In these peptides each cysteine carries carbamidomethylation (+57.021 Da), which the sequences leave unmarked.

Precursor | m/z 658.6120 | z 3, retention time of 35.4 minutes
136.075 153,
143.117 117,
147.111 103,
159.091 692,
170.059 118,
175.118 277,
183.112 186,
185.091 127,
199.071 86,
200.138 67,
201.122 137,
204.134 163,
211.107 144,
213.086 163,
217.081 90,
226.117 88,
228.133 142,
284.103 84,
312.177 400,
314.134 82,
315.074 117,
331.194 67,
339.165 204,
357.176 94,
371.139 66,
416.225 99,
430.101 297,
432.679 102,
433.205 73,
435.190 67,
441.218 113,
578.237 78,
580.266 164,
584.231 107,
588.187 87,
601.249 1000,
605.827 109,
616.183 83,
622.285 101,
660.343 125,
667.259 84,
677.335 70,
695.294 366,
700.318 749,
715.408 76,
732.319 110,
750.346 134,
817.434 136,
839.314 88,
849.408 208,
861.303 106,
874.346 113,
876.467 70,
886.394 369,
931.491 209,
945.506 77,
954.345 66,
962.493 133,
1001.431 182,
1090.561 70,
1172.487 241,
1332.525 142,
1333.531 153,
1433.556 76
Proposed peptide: INPDTTCGNDWVCEHR (prob. 99%)
Modifications: only the fixed ones
Chemical formula: C80H120N26O29S2
Calculated mass: 1972.8156 Da
Precursor mass error: -0.7 ppm
Intensity explained: 51%
Bond coverage: 11 of 15
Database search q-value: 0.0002
Measured neutral mass: 1972.814 Da
Fragment annotation: 159.091 (imm W) | 175.118 (y1) | 185.091 (int. PD-CO) | 199.071 (int. DT-H2O) | 200.138 (a2) | 211.107 (b2-NH3) | 213.086 (int. PD) | 217.081 (int. DT) | 228.133 (b2) | 312.177 (y2) | 314.134 (int. PDT) | 435.190 (y6-NH3(2+)) | 441.218 (y3) | 578.237 (y9-NH3(2+)) | 601.249 (y4) | 700.318 (y5) | 886.394 (y6) | 1001.431 (y7) | 1172.487 (y9) | 1332.525 (y10) | 1333.531 (y10 isotope) | 1433.556 (y11)

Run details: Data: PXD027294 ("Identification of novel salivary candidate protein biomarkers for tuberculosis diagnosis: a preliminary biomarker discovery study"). The sample was sourced from Homo sapiens. The sample: material: saliva. Digestion enzyme: trypsin. Instrument: Q Exactive (fragmentation by HCD).